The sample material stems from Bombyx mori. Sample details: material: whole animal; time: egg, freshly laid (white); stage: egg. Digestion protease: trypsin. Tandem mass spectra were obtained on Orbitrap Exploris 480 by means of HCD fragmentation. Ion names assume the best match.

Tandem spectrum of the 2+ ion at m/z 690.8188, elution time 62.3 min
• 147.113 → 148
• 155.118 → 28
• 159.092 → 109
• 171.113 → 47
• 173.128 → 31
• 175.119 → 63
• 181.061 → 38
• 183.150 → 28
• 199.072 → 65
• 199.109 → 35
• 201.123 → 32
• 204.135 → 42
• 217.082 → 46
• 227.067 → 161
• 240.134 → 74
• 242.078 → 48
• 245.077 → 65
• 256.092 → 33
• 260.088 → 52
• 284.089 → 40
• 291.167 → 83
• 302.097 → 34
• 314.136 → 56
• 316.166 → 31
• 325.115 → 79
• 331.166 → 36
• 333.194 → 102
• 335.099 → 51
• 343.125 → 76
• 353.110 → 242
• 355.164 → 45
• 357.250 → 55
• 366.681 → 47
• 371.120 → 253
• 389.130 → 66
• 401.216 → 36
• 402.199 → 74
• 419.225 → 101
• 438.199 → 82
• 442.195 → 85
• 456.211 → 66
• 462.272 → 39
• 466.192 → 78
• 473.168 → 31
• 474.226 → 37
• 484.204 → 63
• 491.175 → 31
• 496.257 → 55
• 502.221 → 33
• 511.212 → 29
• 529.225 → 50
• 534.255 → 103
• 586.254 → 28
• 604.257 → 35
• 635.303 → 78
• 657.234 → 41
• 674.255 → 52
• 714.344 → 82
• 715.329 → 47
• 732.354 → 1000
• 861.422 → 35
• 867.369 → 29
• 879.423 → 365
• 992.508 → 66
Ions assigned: 147.113 is y1, 171.113 is int(PT-CO), 173.128 is int(SL-CO), 199.109 is int(PT), 201.123 is int(SL), 204.135 is y2, 217.082 is a2, 227.067 is b2-H2O, 242.078 is int(DGS-H2O), 245.077 is b2, 260.088 is int(DGS), 284.089 is b3-H2O, 291.167 is y3, 302.097 is b3, 314.136 is int(PTD), 366.681 is y7++, 371.120 is b4-H2O, 389.130 is b4, 401.216 is y4-H2O, 402.199 is y4-NH3, 419.225 is y4, 442.195 is int(PTDQ), 484.204 is b5-H2O, 502.221 is b5, 529.225 is int(PTDQS), 534.255 is y5, 635.303 is y6, 714.344 is y7-H2O, 715.329 is y7-NH3, 732.354 is y7, 861.422 is y8-H2O, 879.423 is y8, 992.508 is y9
Suggested sequence: EDGSLFPTDQSGK
Est. probability: 99%
PTMs: none
Precursor error: +1.9 ppm
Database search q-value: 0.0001
Observed mass: 1379.623 Da
Order not shown by the fragments: E1-D2